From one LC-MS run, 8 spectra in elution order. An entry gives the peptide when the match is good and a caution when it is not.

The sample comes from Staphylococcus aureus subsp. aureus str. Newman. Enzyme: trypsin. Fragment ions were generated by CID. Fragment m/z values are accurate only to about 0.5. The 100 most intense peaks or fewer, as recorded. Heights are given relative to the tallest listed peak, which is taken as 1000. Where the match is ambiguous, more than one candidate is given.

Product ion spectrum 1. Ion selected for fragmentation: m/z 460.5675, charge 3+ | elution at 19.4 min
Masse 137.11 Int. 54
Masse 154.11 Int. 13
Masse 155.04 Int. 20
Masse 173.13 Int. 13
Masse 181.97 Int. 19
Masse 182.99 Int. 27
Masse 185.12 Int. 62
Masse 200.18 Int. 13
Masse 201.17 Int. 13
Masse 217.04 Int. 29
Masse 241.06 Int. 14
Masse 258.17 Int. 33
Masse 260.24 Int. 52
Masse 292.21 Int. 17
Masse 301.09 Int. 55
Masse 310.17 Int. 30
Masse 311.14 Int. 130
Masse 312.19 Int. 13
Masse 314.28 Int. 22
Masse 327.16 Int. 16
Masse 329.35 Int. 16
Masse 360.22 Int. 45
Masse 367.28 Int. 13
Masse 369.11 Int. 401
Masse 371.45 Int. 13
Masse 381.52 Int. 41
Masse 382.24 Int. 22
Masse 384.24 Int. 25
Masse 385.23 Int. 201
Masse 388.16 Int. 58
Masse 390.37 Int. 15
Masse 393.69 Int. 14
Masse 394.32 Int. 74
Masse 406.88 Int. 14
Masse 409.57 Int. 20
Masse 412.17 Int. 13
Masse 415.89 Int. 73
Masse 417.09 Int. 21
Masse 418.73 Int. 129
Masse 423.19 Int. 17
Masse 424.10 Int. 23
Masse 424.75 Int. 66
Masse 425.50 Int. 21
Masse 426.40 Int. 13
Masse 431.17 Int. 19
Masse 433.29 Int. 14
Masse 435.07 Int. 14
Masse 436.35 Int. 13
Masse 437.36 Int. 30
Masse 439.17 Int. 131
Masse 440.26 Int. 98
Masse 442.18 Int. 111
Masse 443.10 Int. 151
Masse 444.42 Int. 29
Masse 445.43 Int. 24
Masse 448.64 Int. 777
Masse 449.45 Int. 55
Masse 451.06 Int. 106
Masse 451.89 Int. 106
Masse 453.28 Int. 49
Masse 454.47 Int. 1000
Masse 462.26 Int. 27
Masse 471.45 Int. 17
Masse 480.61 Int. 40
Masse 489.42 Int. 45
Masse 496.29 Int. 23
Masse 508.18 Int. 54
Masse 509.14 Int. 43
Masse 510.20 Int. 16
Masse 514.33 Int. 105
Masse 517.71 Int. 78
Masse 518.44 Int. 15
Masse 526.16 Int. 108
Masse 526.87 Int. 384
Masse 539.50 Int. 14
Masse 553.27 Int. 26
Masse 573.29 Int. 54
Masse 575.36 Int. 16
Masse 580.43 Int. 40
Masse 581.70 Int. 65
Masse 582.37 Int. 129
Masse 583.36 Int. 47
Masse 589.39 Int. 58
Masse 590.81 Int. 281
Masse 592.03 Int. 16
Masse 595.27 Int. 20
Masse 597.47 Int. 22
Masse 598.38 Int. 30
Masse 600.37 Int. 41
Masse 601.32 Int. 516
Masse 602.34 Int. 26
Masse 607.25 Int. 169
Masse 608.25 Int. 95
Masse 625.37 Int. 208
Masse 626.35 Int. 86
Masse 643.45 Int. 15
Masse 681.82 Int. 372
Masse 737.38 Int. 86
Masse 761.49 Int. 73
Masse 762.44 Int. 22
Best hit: QAQESVK(+8.01)SEAER(+10.01) 0.99
Monoisotopic mass: 1378.6807 Da
Fragment matches: 185.12: y1; 314.28: y2; 385.23: y3; 514.33: y4; 601.32: y5; 737.38: y6; 369.11: y6 2+; 418.73: y7 2+; 526.87: y9 2+; 590.81: y10 2+; 496.29: y4-H2O; 311.14: b3-NH3; 439.17: b4-H2O; 526.16: b5-H2O; 625.37: b6-H2O; 454.47: p-H2O 3+; 602.34: y5 isotope

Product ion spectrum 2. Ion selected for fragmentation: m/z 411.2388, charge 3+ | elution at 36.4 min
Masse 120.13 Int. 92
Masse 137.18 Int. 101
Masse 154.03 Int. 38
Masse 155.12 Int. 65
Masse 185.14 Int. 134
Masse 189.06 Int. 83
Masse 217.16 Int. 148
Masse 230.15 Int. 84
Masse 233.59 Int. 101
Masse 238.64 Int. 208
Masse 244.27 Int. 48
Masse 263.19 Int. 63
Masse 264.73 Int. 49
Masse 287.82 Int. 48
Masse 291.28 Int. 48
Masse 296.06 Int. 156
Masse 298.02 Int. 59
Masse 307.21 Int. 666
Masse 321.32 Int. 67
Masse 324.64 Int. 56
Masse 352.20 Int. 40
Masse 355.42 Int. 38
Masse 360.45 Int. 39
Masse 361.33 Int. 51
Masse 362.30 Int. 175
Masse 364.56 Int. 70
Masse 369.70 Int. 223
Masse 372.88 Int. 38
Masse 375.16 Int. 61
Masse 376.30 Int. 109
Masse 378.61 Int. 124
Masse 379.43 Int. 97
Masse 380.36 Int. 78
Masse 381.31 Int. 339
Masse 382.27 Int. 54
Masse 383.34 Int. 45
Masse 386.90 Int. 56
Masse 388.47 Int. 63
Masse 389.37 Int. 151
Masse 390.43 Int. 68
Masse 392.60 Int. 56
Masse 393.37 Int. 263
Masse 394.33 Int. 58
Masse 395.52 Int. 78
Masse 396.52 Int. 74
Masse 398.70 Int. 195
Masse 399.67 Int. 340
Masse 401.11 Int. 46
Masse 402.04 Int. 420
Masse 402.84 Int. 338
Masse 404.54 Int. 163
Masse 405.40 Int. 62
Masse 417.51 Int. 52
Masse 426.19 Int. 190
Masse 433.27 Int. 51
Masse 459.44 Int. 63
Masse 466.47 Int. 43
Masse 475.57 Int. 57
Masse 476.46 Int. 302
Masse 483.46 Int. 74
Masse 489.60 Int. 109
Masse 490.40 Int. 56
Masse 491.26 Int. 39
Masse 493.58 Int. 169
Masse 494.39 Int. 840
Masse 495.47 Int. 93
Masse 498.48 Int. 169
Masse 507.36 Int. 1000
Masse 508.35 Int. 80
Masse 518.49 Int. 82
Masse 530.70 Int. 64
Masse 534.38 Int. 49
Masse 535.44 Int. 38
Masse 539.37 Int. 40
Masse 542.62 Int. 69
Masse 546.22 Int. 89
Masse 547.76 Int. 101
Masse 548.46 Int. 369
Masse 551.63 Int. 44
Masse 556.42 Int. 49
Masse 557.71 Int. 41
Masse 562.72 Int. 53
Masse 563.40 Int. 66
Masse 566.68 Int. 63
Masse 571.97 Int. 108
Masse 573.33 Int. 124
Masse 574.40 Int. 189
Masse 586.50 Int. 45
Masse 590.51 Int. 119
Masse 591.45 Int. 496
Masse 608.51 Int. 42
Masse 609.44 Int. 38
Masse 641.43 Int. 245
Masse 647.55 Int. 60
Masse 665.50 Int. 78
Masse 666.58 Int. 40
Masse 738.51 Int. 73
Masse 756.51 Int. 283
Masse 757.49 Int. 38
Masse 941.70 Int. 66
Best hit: VR(+10.01)DLFDNAK(+8.01)K(+8.01) 0.99
Monoisotopic mass: 1230.6931 Da
Fragment matches: 155.12: y1; 291.28: y2; 362.30: y3; 476.46: y4; 591.45: y5; 426.19: y7 2+; 381.31: b3; 494.39: b4; 641.43: b5; 321.32: b5 2+; 756.51: b6; 941.70: b8; 539.37: b9 2+; 137.18: y1-H2O; 574.40: y5-NH3; 369.70: y6 2+ or b6-H2O 2+; 378.61: y9 3+ or b6 2+; 120.13: F immonium; 382.27: b3 isotope; 495.47: b4 isotope; 757.49: b6 isotope

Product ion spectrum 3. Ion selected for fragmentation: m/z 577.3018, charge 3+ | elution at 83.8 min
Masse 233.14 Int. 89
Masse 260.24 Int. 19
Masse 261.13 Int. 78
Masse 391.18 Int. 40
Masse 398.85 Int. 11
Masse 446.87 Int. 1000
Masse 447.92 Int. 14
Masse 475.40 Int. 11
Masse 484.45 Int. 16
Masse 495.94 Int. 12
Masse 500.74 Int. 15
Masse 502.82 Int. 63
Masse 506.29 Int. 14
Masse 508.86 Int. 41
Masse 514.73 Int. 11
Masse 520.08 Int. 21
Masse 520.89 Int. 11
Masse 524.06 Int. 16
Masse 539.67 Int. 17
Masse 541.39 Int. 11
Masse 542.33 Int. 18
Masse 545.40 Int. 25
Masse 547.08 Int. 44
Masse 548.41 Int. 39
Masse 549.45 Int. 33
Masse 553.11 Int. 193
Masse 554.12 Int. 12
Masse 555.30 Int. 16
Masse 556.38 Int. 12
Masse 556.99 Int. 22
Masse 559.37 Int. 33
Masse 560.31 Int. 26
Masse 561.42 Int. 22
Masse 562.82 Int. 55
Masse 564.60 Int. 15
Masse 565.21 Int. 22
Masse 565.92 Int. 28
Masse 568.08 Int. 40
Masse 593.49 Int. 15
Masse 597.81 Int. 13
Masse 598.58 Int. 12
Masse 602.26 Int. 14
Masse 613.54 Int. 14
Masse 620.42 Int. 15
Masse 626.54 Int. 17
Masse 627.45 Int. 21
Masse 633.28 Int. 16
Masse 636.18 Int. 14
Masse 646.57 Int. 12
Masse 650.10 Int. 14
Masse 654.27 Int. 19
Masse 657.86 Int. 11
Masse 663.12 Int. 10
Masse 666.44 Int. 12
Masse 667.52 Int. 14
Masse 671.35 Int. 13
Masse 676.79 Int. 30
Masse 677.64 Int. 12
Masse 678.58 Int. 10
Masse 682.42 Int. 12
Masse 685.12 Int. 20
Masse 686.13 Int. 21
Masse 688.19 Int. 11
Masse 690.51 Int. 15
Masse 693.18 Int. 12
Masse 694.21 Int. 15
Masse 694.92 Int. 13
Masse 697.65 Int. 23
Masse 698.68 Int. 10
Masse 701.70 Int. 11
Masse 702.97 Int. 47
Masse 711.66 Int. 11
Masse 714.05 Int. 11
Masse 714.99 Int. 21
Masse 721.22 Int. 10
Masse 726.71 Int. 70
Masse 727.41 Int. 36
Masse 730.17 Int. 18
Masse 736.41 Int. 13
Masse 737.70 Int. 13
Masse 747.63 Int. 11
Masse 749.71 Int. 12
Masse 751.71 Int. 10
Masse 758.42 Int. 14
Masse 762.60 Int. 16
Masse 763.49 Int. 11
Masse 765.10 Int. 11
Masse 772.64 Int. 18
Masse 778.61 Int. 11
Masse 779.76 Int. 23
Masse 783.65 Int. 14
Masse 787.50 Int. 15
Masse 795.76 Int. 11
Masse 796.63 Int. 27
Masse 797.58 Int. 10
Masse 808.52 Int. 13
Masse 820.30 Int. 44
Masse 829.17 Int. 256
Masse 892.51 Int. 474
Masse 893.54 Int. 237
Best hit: no confident match

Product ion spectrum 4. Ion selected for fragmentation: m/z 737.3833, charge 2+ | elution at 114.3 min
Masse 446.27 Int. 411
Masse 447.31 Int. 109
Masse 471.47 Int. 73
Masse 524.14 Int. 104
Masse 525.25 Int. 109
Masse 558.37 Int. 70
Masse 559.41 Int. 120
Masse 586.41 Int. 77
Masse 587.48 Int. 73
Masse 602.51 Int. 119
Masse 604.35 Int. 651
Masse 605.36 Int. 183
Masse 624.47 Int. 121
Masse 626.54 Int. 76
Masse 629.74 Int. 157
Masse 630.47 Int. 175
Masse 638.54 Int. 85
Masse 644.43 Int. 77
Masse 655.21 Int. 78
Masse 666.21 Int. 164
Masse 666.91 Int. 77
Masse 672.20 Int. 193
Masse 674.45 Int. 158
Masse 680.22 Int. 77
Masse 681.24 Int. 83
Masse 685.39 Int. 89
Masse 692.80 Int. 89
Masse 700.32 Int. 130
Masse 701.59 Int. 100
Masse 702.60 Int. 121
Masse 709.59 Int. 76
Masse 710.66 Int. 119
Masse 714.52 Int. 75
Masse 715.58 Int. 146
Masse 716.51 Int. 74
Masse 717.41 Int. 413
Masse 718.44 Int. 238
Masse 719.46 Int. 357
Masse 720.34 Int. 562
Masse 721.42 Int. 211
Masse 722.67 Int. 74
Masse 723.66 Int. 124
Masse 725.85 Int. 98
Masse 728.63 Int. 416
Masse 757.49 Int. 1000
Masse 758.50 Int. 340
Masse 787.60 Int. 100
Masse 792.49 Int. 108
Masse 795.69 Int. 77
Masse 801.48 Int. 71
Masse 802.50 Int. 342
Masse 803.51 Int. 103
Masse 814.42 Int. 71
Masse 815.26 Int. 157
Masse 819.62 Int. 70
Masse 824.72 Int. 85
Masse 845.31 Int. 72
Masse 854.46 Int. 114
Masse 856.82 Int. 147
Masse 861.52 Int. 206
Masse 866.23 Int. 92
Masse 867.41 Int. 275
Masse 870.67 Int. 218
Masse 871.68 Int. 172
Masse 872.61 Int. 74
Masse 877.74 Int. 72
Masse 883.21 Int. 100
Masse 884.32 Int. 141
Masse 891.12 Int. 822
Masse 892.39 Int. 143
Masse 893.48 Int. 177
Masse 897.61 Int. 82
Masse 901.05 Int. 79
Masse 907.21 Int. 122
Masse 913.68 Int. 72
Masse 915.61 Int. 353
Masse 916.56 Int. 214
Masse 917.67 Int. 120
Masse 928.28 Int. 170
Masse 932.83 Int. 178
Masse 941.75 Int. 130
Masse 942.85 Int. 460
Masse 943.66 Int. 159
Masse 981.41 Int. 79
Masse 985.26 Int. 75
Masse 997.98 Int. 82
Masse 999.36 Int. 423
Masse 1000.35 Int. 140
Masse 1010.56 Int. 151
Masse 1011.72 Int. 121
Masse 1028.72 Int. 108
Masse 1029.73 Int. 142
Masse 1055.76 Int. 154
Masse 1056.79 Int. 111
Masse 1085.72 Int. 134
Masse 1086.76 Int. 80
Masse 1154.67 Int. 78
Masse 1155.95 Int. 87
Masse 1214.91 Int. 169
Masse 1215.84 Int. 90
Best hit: (+57.02)-DFVNALPTLPDSK 0.60
Fragment matches: 446.27: y4; 559.41: y5; 757.49: y7; 870.67: y8; 471.47: y9 2+; 1055.76: y10; 1154.67: y11; 604.35: b5; 717.41: b6; 814.42: b7; 915.61: b8; 586.41: b5-H2O; 1010.56: b9-H2O; 728.63: p-H2O 2+; 447.31: y4 isotope; 605.36: b5 isotope; 718.44: b6 isotope; 758.50: y7 isotope; 916.56: b8 isotope; 1011.72: b9-H2O isotope; 1056.79: y10 isotope

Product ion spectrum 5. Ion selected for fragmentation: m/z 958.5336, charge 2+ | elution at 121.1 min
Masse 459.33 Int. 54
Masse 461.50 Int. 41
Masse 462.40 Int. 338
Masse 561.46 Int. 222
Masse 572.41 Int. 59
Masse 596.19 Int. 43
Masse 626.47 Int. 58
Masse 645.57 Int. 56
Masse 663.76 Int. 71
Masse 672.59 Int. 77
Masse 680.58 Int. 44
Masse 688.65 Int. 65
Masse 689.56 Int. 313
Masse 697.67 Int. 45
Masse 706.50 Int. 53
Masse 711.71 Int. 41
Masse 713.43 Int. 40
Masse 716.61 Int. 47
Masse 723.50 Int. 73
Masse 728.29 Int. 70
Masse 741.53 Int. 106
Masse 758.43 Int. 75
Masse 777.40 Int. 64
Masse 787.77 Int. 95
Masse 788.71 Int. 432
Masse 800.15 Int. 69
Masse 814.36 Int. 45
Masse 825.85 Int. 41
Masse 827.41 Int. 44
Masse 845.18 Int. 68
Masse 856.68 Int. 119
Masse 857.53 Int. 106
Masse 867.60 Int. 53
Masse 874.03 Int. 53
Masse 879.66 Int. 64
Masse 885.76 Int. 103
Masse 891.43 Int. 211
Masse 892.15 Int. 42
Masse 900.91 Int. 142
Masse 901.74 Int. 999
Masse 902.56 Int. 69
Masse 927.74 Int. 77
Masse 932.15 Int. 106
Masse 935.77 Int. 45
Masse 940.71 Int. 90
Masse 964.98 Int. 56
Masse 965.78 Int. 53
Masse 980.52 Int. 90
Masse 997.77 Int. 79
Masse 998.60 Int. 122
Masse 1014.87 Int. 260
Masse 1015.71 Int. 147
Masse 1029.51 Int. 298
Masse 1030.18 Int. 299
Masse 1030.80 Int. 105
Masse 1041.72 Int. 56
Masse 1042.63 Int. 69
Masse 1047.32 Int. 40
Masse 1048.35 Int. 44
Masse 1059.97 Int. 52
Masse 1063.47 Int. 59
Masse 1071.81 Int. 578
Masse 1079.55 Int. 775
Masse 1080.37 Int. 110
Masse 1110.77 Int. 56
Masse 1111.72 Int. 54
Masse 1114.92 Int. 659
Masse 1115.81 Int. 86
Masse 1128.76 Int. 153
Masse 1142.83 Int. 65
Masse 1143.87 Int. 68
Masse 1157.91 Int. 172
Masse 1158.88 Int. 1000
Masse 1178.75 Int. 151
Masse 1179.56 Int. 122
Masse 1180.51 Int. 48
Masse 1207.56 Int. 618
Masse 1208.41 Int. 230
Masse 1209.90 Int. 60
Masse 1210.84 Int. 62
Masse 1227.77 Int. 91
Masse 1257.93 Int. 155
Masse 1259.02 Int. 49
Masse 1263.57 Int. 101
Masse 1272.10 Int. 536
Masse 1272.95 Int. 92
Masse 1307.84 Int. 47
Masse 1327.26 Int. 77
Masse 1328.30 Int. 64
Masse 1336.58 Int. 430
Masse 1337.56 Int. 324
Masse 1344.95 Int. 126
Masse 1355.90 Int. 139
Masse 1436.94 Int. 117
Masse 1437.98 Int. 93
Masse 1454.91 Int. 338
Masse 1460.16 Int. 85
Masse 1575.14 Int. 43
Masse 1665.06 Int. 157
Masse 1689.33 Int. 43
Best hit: LNNDDSVSGILVQVPLPK(+8.01) 0.99
Monoisotopic mass: 1915.0506 Da
Fragment matches: 462.40: y4; 561.46: y5; 689.56: y6; 788.71: y7; 901.74: y8; 1014.87: y9; 1071.81: y10; 1158.88: y11; 1257.93: y12; 1344.95: y13; 1460.16: y14; 1575.14: y15; 845.18: y16 2+; 572.41: b5; 758.43: b7; 1128.76: b11; 1227.77: b12; 1355.90: b13; 1454.91: b14; 1665.06: b16; 672.59: y6-NH3; 997.77: y9-NH3; 741.53: b7-NH3; 827.41: b8-H2O; 998.60: b10-NH3; 1110.77: b11-H2O; 1209.90: b12-H2O; 1436.94: b14-H2O; 1015.71: y9 isotope; 1259.02: y12 isotope; 1437.98: b14-H2O isotope

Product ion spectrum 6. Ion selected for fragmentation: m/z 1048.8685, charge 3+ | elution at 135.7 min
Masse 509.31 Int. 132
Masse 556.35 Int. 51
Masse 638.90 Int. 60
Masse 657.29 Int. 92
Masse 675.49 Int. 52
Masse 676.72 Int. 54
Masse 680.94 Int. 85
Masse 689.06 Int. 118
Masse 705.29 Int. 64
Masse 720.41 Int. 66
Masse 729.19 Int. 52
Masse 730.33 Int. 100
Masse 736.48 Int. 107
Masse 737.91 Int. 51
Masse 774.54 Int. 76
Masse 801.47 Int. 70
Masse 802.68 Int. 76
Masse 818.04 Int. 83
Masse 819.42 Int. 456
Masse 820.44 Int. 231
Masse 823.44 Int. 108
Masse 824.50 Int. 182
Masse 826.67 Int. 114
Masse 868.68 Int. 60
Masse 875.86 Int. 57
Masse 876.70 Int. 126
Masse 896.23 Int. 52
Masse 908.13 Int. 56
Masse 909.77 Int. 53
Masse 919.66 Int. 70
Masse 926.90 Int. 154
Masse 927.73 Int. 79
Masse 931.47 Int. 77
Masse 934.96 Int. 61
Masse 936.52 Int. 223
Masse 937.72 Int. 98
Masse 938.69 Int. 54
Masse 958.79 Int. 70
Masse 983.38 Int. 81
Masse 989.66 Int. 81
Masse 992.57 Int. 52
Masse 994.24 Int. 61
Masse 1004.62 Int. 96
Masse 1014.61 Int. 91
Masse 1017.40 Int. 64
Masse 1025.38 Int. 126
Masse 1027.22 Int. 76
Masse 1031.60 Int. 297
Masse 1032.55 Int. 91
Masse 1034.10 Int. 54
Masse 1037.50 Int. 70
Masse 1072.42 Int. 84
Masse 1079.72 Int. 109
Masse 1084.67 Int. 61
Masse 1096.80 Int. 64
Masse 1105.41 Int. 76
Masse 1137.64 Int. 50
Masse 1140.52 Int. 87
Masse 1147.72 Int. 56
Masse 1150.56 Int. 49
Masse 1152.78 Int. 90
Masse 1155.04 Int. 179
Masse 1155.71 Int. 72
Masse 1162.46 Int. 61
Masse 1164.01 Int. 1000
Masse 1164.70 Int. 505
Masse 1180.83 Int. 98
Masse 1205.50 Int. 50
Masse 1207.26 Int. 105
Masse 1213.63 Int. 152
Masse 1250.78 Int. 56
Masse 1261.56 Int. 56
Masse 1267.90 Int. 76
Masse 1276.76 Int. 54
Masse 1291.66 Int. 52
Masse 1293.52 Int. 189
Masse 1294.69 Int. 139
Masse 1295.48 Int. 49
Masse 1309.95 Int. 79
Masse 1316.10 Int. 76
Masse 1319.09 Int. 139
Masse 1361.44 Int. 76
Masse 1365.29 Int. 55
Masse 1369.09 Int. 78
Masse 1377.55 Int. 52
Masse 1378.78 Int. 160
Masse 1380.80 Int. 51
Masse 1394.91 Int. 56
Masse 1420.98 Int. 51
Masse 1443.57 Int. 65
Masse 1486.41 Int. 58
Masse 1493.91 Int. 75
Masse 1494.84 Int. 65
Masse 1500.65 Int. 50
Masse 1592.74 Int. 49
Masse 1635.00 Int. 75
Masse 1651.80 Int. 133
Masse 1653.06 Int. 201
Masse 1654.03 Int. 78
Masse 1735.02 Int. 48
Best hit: DKANYQVPYTITVN(+0.98)GTSQNILSNLTFNK 0.90; DKANYQVPYTITVNGTSQN(+0.98)ILSNLTFNK 0.10
Same sequence; the site is what is uncertain.
Monoisotopic mass: 3143.5775 Da
Fragment matches under the best match: 509.31: y4; 736.48: y6; 823.44: y7; 936.52: y8; 1291.66: y11; 1378.78: y12; 1651.80: y15; 826.67: y15 2+; 983.38: y18 2+; 1164.01: y21 2+; 1213.63: y22 2+; 720.41: b6; 819.42: b7; 1493.91: b13; 1319.09: b24 2+; 1031.60: y9-H2O; 801.47: b7-H2O; 824.50: b15-H2O 2+; 1152.78: b21-H2O 2+; 820.44: b7 isotope; 1032.55: y9-H2O isotope; 1494.84: b13 isotope

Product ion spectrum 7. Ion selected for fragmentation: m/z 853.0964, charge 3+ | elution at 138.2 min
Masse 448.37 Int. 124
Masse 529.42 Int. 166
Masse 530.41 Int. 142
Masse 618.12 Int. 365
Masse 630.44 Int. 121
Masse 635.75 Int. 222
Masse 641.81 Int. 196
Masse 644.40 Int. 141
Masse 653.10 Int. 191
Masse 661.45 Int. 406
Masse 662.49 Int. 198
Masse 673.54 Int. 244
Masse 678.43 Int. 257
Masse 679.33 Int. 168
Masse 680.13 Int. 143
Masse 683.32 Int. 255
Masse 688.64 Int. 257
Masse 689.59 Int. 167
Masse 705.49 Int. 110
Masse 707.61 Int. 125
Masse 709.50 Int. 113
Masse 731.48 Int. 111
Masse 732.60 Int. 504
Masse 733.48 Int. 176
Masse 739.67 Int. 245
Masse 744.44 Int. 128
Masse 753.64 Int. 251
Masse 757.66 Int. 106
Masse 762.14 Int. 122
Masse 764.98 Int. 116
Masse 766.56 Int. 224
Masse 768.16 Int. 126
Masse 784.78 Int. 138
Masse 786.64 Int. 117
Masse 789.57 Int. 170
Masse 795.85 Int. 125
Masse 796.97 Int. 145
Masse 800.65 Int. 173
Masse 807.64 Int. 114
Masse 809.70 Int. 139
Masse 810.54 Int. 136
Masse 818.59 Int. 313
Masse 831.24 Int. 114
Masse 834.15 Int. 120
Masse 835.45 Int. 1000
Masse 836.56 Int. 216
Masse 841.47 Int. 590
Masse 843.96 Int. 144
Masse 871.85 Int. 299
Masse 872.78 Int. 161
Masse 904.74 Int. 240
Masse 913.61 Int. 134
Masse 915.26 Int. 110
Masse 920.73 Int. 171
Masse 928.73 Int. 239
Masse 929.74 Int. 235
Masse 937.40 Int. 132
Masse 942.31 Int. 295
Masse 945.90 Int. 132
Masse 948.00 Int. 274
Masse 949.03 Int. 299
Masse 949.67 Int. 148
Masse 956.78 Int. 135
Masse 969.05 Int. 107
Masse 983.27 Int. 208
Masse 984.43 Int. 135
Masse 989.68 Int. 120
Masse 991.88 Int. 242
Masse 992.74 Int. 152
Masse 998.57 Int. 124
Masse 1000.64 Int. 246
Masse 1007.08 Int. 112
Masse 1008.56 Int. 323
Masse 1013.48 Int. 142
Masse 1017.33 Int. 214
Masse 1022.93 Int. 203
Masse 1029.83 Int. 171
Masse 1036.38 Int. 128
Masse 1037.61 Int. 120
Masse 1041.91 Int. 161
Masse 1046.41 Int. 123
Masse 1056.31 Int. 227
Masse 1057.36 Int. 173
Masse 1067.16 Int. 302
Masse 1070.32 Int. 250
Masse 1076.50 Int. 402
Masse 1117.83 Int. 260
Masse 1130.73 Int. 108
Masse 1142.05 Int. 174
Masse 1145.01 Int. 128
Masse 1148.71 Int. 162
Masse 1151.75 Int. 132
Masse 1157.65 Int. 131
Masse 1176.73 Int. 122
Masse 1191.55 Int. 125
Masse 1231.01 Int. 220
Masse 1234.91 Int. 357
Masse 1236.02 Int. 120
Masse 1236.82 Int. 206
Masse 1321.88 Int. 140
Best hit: QFIGEFISSLNSPEYIANQYTK(+8.01) 0.75
Fragment matches: 661.45: y5; 732.60: y6; 1008.56: y8; 1234.91: y10; 618.12: y10 2+; 1321.88: y11; 818.59: y14 2+; 835.45: b7; 1236.82: b11; 913.61: b16 2+; 949.03: b17 2+; 1070.32: b19 2+; 1151.75: b20 2+; 733.48: y6 isotope; 836.56: b7 isotope; 1236.02: y10 isotope

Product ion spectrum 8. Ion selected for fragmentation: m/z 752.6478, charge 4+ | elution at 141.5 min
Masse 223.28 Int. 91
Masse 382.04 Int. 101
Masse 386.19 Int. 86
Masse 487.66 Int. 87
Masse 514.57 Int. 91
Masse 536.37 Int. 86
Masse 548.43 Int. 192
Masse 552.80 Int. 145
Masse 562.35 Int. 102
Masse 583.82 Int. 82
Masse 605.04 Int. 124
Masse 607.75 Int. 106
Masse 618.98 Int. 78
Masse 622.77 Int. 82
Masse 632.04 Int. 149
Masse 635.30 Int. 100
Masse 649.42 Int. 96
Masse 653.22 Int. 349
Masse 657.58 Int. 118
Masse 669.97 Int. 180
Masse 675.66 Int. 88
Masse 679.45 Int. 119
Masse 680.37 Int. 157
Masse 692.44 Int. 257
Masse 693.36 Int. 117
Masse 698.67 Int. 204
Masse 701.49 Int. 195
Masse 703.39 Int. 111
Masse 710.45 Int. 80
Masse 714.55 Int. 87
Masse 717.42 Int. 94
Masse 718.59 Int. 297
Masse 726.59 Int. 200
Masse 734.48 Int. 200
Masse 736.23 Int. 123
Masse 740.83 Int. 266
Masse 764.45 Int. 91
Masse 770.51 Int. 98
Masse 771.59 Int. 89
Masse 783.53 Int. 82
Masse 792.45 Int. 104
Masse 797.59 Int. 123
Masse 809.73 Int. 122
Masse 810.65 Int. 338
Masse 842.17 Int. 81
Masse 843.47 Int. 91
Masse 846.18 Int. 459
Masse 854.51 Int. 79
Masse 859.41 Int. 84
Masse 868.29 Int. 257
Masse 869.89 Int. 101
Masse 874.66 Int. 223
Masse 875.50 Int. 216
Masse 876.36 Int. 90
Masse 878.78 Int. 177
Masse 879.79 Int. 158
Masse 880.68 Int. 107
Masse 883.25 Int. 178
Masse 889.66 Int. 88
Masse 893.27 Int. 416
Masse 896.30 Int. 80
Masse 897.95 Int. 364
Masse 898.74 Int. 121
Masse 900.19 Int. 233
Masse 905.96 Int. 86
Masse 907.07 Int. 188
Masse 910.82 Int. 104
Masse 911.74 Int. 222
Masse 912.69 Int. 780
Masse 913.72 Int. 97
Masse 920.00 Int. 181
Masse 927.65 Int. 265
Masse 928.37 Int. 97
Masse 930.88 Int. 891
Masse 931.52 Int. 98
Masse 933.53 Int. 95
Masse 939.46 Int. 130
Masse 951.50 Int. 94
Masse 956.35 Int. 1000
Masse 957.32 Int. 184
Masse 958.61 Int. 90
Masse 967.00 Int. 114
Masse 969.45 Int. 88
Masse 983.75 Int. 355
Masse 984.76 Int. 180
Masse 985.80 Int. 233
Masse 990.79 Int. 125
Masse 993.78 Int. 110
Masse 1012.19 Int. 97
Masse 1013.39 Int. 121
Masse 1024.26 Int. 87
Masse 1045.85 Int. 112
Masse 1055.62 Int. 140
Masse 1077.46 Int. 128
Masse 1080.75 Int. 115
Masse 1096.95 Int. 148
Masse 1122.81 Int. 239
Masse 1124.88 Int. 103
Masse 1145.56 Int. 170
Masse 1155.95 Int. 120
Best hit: EYIPSVEAGLK(+8.01)DAMENGVLAGYPLIDVK(+8.01) 0.50
Fragment matches: 692.44: y6; 912.69: y8; 983.75: y9; 1096.95: y10; 889.66: b8; 878.78: b16 2+; 956.35: b18 2+; 1013.39: b19 2+; 1077.46: b21 2+; 897.95: b17-H2O 2+ or y17-H2O 2+; 907.07: b17 2+ or y17 2+; 693.36: y6 isotope; 913.72: y8 isotope; 984.76: y9 isotope